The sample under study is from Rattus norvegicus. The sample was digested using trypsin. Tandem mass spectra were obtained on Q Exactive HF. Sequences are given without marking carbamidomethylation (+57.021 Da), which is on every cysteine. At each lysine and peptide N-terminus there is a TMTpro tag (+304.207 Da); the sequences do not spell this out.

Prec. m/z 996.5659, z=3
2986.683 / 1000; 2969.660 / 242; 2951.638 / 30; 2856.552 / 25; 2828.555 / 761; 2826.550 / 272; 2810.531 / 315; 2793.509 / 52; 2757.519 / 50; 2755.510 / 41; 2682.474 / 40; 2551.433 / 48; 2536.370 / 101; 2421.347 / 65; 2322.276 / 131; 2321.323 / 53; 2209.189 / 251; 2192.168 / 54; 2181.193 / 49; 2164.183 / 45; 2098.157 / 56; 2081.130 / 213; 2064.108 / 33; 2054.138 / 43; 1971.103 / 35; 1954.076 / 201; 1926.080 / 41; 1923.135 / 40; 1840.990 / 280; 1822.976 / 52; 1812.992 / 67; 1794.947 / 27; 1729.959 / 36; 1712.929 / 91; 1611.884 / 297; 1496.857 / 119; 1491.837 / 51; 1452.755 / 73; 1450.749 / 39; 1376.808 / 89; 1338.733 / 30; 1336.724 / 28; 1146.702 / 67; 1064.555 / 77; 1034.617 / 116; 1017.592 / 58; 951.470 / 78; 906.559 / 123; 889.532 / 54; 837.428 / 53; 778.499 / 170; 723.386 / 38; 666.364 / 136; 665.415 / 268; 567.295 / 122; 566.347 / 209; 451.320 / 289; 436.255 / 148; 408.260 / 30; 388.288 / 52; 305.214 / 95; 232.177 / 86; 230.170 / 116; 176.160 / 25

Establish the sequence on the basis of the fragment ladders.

The 3+ precursor at m/z 996.5659 corresponds to a neutral mass of 2986.676 Da.

From a start of water plus a proton (19.018), the y ions read from the C-terminal end:
y1 451.320: +432.302 = K(+304.21)
y2 566.347: +115.027 = D
y3 665.415: +99.068 = V
y4 778.499: +113.084 = L/I
y5 906.559: +128.060 = Q
y6 1034.617: +128.058 = Q
y? 1376.808: +342.191 = perhaps R + W (order unknown)
y? 1491.837: +115.029 = D
Remainder from the last y ion to MH+: 1495.85 = unidentified residues

b-ion ladder, read starting at the N-terminus, from a single proton (1.007):
b1 436.255: +435.248 = M with the terminal +304.21
b2 567.295: +131.040 = M
b3 666.364: +99.069 = V
b4 723.386: +57.022 = G
b5 837.428: +114.042 = N
b6 951.470: +114.042 = N
b7 1064.555: +113.085 = L/I
b8 1496.857: +432.302 = K(+304.21)
b9 1611.884: +115.027 = D
b10 1712.929: +101.045 = T
b11 1840.990: +128.061 = Q
b12 1954.076: +113.086 = L/I

With a calculated mass of 2986.677 Da, MMVGNNLKDTQLQQIVDK is the matched peptide. The masses do not tell L from I, so that choice is not read from the ladders.

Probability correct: 99%
Fragment matches:
451.32: y1
566.35: y2
665.42: y3
778.50: y4
906.56: y5
1034.62: y6
1376.81: y9
1491.84: y10
436.26: b1
567.30: b2
666.36: b3
723.39: b4
837.43: b5
951.47: b6
1064.56: b7
1496.86: b8
1611.88: b9
1712.93: b10
1840.99: b11
1954.08: b12
889.53: y5-NH3
1017.59: y6-NH3
1822.98: b11-H2O
2064.11: b13-H2O
2192.17: b14-H2O
408.26: a1
1812.99: a11
1926.08: a12
305.21: intact tag